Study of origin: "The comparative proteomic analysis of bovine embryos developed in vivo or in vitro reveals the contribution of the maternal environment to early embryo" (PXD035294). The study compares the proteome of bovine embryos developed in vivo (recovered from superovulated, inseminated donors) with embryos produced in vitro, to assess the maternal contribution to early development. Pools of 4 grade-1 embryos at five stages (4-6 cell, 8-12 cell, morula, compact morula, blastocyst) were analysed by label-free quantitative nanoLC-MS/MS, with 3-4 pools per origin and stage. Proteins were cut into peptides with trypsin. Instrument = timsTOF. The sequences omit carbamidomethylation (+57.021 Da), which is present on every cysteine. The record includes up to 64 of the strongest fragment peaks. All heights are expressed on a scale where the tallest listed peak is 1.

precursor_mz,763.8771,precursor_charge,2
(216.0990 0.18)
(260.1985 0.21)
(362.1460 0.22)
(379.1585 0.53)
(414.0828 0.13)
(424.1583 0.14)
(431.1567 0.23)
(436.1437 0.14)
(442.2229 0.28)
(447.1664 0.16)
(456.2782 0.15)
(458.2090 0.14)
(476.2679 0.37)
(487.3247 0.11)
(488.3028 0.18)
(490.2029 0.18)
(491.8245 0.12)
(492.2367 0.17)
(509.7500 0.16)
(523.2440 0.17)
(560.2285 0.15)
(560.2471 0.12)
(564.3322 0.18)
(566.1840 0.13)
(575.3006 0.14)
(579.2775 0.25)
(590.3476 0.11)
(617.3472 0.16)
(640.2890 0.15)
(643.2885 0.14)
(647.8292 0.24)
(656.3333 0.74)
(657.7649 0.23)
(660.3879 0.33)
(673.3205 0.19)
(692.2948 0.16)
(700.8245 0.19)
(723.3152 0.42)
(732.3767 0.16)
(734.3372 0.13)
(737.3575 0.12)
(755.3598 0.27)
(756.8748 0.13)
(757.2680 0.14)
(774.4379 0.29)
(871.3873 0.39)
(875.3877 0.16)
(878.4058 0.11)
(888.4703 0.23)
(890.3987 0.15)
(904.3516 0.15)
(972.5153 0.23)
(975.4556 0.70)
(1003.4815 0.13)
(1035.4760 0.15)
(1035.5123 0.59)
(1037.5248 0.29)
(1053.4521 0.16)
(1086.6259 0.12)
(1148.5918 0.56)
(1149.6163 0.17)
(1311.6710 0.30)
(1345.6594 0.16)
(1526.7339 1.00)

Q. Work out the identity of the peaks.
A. 216.0990 b2, 260.1985 y2, 379.1585 b3, 447.1664 int. M[Oxidation]NNA, 476.2679 y4, 492.2367 b4, 509.7500 y9-NH3^2, 647.8292 y11-NH3^2, 656.3333 y11^2, 660.3879 y6, 755.3598 precursor-NH3^2, 774.4379 y7, 888.4703 y8, 1035.5123 y9, 1148.5918 y10, 1311.6710 y11

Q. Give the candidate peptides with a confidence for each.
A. SQYIM[Oxidation]NNAISEIK
ID confidence: very strong

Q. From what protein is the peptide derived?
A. Transposase (Q1L836), residues 77 to 89 (shared; other genes: 6).

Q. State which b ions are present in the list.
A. b2, b3 and b4.

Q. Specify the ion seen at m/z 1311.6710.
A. The signal at m/z 1311.6710 corresponds to y11, namely the last 11 residues (YIMNNAISEIK), charge 1+.